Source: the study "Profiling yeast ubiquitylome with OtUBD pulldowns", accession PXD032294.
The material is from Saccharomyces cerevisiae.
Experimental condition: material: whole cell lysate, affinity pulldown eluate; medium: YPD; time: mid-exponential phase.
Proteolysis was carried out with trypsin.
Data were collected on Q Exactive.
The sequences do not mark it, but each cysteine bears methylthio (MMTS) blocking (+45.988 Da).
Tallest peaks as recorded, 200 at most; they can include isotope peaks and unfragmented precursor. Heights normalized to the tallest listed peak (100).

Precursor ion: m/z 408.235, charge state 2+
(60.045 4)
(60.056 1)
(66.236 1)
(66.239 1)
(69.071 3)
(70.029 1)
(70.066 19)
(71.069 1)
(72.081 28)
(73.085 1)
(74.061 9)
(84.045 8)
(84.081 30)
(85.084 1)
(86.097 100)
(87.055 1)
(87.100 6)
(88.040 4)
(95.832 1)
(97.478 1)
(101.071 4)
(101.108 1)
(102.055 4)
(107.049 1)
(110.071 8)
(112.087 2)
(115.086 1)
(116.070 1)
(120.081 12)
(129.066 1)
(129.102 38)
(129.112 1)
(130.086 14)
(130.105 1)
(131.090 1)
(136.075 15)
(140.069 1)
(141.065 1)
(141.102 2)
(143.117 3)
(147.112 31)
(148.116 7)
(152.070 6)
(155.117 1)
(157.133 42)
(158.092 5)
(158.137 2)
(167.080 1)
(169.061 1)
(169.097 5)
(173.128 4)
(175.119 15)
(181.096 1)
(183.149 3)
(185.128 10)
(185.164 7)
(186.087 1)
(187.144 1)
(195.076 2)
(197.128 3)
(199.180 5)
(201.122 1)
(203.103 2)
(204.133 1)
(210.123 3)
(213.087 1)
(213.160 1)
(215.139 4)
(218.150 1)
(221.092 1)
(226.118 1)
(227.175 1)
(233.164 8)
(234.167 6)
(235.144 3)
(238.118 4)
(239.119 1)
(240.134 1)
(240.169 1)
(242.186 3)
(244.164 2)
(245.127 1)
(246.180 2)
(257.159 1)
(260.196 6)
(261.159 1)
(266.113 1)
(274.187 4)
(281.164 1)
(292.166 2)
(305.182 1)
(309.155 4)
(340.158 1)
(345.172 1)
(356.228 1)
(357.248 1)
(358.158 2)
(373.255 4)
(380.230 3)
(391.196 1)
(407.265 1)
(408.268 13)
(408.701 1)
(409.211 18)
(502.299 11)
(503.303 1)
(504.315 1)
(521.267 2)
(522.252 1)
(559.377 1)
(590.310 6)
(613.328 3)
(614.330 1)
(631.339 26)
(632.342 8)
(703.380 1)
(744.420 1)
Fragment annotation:
72.081,imm V
73.085,imm V+i
84.045,imm E-H2O
86.097,imm L/I
87.100,imm L/I+i
102.055,imm E
112.087,imm R-NH3
129.112,imm R
157.133,a2
158.092,y1-NH3
158.137,a2+i
175.119,y1
185.128,b2
257.159,y2-NH3
274.187,y2
356.228,y3-NH3
358.158,internal EEV
373.255,y3
502.299,y4
503.303,y4+i
613.328,y5-H2O
614.330,y5-H2O+i
631.339,y5
632.342,y5+i
744.420,y6
Sequence: ALEEVVR, probability 0.99
Chemical formula: C35H62N10O12 | Monoisotopic mass: 814.4549 Da | Bonds covered: 6 of 6 | Organism: Saccharomyces cerevisiae | Residues the ladder does not order: none